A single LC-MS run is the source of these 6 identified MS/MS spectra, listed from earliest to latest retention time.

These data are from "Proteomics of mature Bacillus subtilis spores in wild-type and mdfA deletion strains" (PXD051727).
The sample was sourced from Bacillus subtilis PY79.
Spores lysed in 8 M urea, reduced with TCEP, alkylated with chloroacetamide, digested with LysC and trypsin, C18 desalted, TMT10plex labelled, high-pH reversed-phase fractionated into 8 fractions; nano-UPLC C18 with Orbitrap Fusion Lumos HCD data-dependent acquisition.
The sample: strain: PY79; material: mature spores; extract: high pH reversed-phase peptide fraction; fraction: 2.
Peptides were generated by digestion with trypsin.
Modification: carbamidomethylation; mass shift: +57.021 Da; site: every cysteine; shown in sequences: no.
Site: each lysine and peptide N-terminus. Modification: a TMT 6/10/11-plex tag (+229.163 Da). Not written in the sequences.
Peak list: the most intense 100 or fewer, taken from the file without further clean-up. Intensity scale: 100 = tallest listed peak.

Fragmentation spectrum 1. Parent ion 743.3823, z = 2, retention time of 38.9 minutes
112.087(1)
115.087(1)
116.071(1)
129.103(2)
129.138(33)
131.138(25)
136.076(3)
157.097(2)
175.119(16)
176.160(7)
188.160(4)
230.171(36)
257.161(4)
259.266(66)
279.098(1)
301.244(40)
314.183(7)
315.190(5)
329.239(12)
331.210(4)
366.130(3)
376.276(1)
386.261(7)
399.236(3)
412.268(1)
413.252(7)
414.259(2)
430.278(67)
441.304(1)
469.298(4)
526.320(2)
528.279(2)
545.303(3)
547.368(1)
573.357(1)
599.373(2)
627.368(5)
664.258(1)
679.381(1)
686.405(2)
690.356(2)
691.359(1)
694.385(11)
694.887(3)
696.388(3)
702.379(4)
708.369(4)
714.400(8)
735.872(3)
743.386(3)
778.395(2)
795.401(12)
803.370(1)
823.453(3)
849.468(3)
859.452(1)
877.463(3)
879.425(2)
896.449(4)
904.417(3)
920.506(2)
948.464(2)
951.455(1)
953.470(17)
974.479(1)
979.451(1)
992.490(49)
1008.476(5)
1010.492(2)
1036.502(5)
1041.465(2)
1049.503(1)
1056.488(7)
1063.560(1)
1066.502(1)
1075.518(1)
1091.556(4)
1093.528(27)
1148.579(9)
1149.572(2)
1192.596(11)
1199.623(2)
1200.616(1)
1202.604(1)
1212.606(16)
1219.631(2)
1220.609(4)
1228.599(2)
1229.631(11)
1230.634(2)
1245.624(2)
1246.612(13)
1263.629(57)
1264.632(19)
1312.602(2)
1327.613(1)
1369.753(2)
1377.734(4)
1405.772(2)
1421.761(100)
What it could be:
* VGM[Oxidation]GTSYDVGVR: 99%
From protein: Stage V sporulation protein AF (spoVAF, P31845)
Ions assigned: 175.12 (y1), 331.21 (y3), 430.28 (y4), 545.30 (y5), 708.37 (y6), 795.40 (y7), 896.45 (y8), 953.47 (y9), 329.24 (b1), 386.26 (b2), 778.40 (b6), 1056.49 (b8), 257.16 (y2-17), 314.18 (y3-17), 412.27 (y4-18), 413.25 (y4-17), 528.28 (y5-17), 690.36 (y6-18), 879.43 (y8-17), 1036.50 (y10-64), 1093.53 (y11-64), 469.30 (b3-64), 526.32 (b4-64), 627.37 (b5-64), 714.40 (b6-64), 877.46 (b7-64), 992.49 (b8-64), 1091.56 (b9-64), 1148.58 (b10-64), 301.24 (a1), 743.39 (precursor(2+)), 366.13 (int SYD), 112.09 (immonium R-17), 136.08 (immonium Y), 230.17 (cleaved tag), 129.14 (reporter ion), 131.14 (reporter ion), 414.26 (y4-17 13C), 691.36 (y6-18 13C)

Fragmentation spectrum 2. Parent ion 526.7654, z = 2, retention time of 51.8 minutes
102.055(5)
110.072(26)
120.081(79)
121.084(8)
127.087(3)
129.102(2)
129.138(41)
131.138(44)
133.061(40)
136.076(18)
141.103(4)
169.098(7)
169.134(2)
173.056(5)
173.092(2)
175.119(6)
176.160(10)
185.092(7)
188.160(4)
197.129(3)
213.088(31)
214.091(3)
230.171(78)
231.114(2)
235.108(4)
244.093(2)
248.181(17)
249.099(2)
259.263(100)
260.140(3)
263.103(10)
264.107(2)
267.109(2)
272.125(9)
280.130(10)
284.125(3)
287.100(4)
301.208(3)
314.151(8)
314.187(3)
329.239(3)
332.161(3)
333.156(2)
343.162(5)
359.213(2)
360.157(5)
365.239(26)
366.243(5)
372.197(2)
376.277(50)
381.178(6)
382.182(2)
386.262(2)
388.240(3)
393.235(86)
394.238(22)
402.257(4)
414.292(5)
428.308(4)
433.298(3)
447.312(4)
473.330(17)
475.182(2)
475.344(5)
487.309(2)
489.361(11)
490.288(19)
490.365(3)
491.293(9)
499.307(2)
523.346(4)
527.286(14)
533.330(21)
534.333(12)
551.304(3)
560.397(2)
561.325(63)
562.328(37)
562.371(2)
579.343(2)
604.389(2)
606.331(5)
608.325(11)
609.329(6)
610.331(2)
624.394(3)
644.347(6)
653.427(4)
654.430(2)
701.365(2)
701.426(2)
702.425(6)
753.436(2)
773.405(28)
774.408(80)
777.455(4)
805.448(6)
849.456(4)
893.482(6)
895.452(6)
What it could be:
* YPAPDFN: 90%
From protein: Malonate-semialdehyde dehydrogenase (iolA, P42412)
Ions assigned: 133.06 (y1), 280.13 (y2), 393.24 (b1), 490.29 (b2), 561.33 (b3), 773.41 (b5), 263.10 (y2-17), 475.18 (y4-17), 365.24 (a1), 533.33 (a3), 284.13 (int APD), 360.16 (int PDF), 381.18 (int PAPD), 120.08 (immonium F), 136.08 (immonium Y), 230.17 (cleaved tag), 129.14 (reporter ion), 131.14 (reporter ion), 121.08 (immonium F 13C), 264.11 (y2-17 13C), 366.24 (a1 13C), 382.18 (int PAPD 13C), 394.24 (b1 13C), 491.29 (b2 13C), 534.33 (a3 13C), 562.33 (b3 13C)

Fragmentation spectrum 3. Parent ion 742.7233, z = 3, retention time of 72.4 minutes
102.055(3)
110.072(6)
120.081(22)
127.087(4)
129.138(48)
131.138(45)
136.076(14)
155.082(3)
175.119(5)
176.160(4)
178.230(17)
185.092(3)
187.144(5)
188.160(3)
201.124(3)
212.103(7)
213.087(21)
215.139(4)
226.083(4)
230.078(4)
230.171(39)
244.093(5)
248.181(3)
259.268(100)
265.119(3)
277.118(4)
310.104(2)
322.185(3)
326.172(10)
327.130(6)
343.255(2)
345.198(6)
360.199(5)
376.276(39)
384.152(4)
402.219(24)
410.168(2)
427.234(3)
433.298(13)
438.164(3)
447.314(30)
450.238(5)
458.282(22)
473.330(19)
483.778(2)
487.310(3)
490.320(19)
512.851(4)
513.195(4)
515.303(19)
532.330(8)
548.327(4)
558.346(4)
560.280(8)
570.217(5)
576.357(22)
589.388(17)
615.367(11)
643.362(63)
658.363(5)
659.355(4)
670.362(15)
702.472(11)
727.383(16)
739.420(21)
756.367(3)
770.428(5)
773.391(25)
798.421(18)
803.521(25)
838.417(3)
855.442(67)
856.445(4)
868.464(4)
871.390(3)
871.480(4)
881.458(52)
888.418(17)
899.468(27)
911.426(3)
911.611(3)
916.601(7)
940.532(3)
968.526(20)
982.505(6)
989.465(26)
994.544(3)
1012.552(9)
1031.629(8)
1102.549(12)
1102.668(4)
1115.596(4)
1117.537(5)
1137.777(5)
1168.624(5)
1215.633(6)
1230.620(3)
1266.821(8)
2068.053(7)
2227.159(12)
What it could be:
* GDIQPDLFENEYEAK: 90%
From protein: Glycine--tRNA ligase beta subunit (glyS, P54381)
Ions assigned: 376.28 (y1), 447.31 (y2), 576.36 (y3), 739.42 (y4), 868.46 (y5), 982.51 (y6), 402.22 (b2), 515.30 (b3), 643.36 (b4), 855.44 (b6), 968.53 (b7), 1115.60 (b8), 558.35 (y3-18), 838.42 (b6-17), 487.31 (a3), 615.37 (a4), 940.53 (a7), 326.17 (int PDL), 102.06 (immonium E), 120.08 (immonium F), 136.08 (immonium Y), 230.17 (cleaved tag), 129.14 (reporter ion), 131.14 (reporter ion), 856.45 (b6 13C)

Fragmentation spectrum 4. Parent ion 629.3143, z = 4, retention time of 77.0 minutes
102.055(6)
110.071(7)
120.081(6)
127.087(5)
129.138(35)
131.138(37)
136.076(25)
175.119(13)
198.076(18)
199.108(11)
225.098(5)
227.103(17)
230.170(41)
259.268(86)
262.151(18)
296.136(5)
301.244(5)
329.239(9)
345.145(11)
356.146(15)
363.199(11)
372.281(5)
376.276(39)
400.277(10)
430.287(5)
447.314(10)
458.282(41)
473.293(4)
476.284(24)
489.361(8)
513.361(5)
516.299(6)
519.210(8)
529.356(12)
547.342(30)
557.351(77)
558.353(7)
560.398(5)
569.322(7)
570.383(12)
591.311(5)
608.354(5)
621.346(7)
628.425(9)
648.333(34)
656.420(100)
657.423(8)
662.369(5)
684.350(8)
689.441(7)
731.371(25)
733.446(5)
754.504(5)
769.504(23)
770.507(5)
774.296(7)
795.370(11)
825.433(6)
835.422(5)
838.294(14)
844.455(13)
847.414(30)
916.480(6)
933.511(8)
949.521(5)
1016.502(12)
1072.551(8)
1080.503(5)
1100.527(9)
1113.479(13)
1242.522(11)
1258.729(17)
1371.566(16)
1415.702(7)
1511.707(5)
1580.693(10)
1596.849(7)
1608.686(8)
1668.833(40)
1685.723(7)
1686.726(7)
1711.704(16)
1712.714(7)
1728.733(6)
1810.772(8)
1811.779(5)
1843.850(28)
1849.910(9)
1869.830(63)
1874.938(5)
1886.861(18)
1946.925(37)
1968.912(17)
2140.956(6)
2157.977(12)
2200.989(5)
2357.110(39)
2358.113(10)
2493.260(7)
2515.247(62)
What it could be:
* VEVVIPEEYM[Oxidation]GDIM[Oxidation]GDITSR: 99%
From protein: Elongation factor G (fusA, P80868)
Ions assigned: 175.12 (y1), 262.15 (y2), 363.20 (y3), 476.28 (y4), 591.31 (y5), 648.33 (y6), 795.37 (y7), 1080.50 (y10), 329.24 (b1), 458.28 (b2), 557.35 (b3), 656.42 (b4), 769.50 (b5), 731.37 (y7-64), 844.46 (y8-64), 1016.50 (y10-64), 301.24 (a1), 430.29 (a2), 529.36 (a3), 628.43 (a4), 356.15 (int PEE), 519.21 (int PEEY), 102.06 (immonium E), 136.08 (immonium Y), 230.17 (cleaved tag), 129.14 (reporter ion), 131.14 (reporter ion), 558.35 (b3 13C), 657.42 (b4 13C), 770.51 (b5 13C)

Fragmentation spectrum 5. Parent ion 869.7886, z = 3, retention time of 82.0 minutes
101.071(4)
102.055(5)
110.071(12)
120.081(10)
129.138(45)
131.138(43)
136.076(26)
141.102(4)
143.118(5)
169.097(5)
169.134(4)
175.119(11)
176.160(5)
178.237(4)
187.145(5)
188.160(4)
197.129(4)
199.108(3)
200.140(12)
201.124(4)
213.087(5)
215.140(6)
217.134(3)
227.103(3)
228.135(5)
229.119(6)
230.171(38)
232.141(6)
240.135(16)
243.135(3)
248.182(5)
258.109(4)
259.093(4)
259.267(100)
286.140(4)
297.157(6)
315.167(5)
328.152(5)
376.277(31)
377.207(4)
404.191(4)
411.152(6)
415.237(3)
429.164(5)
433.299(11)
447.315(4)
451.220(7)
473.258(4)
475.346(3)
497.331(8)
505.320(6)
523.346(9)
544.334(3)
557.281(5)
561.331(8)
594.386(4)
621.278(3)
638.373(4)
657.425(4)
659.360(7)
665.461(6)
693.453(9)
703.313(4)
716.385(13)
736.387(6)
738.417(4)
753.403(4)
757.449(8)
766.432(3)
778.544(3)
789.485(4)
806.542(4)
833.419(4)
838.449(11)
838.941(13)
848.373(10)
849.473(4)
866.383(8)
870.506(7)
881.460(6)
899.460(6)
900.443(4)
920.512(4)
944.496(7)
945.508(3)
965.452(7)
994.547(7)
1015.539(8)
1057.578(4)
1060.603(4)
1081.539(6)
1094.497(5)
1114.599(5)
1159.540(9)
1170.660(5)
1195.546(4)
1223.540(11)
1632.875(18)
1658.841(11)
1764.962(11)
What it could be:
* TADAAGLDAVVLGDGTADAFNGK: 90%
From protein: 23S rRNA (guanosine(2553)-2'-O)-methyltransferase RlmP (rlmP, P94538)
Ions assigned: 376.28 (y1), 433.30 (y2), 659.36 (b5), 716.39 (b6), 944.50 (b8), 1015.54 (b9), 1114.60 (b10), 881.46 (y16-17(2+)), 120.08 (immonium F), 230.17 (cleaved tag), 129.14 (reporter ion), 131.14 (reporter ion)

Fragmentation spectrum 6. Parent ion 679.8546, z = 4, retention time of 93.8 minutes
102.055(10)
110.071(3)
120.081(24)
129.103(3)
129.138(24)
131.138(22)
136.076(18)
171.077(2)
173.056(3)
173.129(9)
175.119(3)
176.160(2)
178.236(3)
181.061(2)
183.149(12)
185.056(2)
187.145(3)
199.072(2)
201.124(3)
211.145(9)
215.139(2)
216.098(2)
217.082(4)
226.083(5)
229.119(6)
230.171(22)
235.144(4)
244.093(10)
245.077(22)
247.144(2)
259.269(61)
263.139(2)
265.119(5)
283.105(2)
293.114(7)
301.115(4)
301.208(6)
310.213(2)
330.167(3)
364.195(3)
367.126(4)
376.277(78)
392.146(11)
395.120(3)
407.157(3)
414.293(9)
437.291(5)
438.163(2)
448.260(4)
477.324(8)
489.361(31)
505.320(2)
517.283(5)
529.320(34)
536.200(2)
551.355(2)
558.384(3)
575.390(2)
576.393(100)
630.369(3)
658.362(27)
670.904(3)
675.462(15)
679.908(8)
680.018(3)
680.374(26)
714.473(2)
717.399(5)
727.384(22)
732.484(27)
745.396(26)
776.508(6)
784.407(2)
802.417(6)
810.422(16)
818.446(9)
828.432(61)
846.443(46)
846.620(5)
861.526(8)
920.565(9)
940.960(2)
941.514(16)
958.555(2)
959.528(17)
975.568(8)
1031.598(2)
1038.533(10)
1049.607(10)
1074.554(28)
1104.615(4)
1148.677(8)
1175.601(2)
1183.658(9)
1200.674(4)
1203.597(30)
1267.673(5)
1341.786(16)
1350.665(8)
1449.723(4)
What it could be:
* AIDESTIDEFVYENEGVSLK: 99%
From protein: Biotin carboxyl carrier protein of acetyl-CoA carboxylase (accB, P49786)
Ions assigned: 376.28 (y1), 489.36 (y2), 576.39 (y3), 675.46 (y4), 732.48 (y5), 861.53 (y6), 975.57 (y7), 1104.62 (y8), 1267.67 (y9), 301.21 (b1), 414.29 (b2), 529.32 (b3), 658.36 (b4), 745.40 (b5), 846.44 (b6), 959.53 (b7), 1074.55 (b8), 1203.60 (b9), 1350.67 (b10), 1449.72 (b11), 558.38 (y3-18), 714.47 (y5-18), 727.38 (b5-18), 828.43 (b6-18), 941.51 (b7-18), 630.37 (a4), 717.40 (a5), 818.45 (a6), 1175.60 (a9), 173.13 (int SL-28), 187.15 (int TI-28), 199.07 (int ES-18), 201.12 (int SL), 215.14 (int TI), 216.10 (int EN-28), 217.08 (int ES), 226.08 (int EN-18), 229.12 (int ID), 235.14 (int VY-28), 244.09 (int EN), 245.08 (int DE), 247.14 (int FV), 263.14 (int VY), 265.12 (int YE-28), 283.11 (int NEG-18), 293.11 (int YE), 301.12 (int NEG), 330.17 (int TID), 392.15 (int DEF), 407.16 (int YEN), 536.20 (int YENE), 102.06 (immonium E), 120.08 (immonium F), 136.08 (immonium Y), 230.17 (cleaved tag), 129.14 (reporter ion), 131.14 (reporter ion)